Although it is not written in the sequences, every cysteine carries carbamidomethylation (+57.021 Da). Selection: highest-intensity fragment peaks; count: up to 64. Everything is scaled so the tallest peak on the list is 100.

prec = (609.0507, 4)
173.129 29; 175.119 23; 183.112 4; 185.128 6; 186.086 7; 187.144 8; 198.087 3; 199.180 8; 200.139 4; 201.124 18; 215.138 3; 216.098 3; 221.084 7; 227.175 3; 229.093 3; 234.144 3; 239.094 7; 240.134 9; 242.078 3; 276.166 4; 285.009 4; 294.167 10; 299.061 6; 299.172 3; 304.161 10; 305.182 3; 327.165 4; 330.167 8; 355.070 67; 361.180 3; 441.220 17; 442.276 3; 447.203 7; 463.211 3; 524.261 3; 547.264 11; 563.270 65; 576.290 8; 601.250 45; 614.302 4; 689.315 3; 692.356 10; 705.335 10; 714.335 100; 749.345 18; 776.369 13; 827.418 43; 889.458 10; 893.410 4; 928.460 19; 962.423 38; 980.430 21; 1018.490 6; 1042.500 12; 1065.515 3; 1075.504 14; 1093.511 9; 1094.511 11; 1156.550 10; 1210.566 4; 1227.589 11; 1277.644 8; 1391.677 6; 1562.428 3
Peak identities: y1 +R at 175.119 | y2 +E at 304.161 | y3 +H at 441.220 | y4 +C at 601.250 | y5 +L at 714.335 | y6 +I at 827.418 | y7 +T at 928.460 | y8 +N at 1042.500 | y9 +N at 1156.550 | y10 +A at 1227.589 | y10++ at 614.302 | b2 +HR at 294.167 | b5 +GPD at 563.270 | b6 +W at 749.345 | b8 +SG at 893.410 | b8++ at 447.203 | b9 +S at 980.430 | b10 +I at 1093.511 | b10++ at 547.264 | b12 +IA at 1277.644 | b13 +N at 1391.677 | b19++ at 1065.515 | y10-NH3 at 1210.566 | b9-H2O at 962.423 | b10-H2O at 1075.504 | SI-CO internal at 173.129 | SI-H2O internal at 183.112 | IA internal at 185.128 | AN internal at 186.086 | TI-CO internal at 187.144 | NT-H2O internal at 198.087 | II-CO internal at 199.180 | SI internal at 201.124 | TI internal at 215.138 | NT internal at 216.098 | II internal at 227.175 | NN internal at 229.093 | IAN internal at 299.172 | ILCH internal at 524.261 | b10 M+1 at 1094.511
Match: HRGPDWSGSIIANNTILCHER
How sure: confident
Alternatives: none
Chemical formula: C103H161N35O32S | Precursor mass error: -1.3 ppm | Backbone bonds with an ion: 16 of 20 | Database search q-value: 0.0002 | Species: Verticillium dahliae | Residues whose order the peaks leave open: H1-R2, G3-D5, S7-G8

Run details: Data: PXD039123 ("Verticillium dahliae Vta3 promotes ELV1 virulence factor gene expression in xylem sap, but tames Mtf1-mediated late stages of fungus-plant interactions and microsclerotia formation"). Sample: Verticillium dahliae JR2. Mycelium grown 5 days in potato dextrose medium; protein extraction, GFP-Trap agarose pull-down, chloroform-methanol extraction, trypsin digest with RapiGest, StageTip cleanup; nanoLC-MS/MS on Q Exactive HF (HCD), MaxQuant/Perseus label-free analysis. Sample details: strain: JR2; material: mycelium; medium: potato dextrose medium; time: 5 days growth; extract: GFP-Trap pull-down eluate. The digestion used trypsin. Acquired on Q Exactive HF. Note that fragments of known charge are reported as if singly charged.